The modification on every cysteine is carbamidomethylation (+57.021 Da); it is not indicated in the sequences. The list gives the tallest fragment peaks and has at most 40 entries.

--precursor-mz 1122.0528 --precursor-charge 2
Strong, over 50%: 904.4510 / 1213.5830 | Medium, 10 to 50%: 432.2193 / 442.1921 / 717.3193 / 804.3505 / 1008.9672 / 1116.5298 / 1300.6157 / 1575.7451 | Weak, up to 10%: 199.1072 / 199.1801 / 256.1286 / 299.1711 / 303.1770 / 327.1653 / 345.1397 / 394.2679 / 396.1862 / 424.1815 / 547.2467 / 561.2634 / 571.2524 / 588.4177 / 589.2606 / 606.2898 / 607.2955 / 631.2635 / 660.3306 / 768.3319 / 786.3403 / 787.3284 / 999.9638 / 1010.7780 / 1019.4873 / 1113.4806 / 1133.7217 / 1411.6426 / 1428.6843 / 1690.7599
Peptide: LIPTGADFQSPPDPFIDEGAR
Confidence in the match: secure
Monoisotopic mass: 2242.0906 Da | Bonds covered: 13 of 20 | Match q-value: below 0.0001 | Organism: Chaetomium thermophilum | Measured neutral mass: 2242.091 Da
Peak identities:
* 199.1072 = internal-PT
* 199.1801 = a2
* 256.1286 = internal-PTG
* 303.1770 = y3
* 327.1653 = internal-PTGA
* 345.1397 = internal-TGAD
* 432.2193 = y4
* 442.1921 = internal-PTGAD
* 547.2467 = y5
* 589.2606 = internal-PTGADF
* 607.2955 = y11²⁺
* 660.3306 = y6
* 904.4510 = y8
* 999.9638 = y19-H2O²⁺
* 1008.9672 = y19²⁺
* 1019.4873 = y9
* 1116.5298 = y10
* 1213.5830 = y11
* 1300.6157 = y12
* 1411.6426 = y13-NH3
* 1428.6843 = y13
* 1575.7451 = y14
* 1690.7599 = y15

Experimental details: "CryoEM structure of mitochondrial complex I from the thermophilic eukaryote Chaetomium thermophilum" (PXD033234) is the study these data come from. Sample origin: Thermochaetoides thermophila. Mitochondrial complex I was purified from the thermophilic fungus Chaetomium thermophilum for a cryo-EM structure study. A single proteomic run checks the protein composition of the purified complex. Sample conditions: material: purified mitochondrial complex I. Digestion: trypsin. Tandem mass spectra were obtained on Orbitrap Fusion Lumos by means of HCD fragmentation.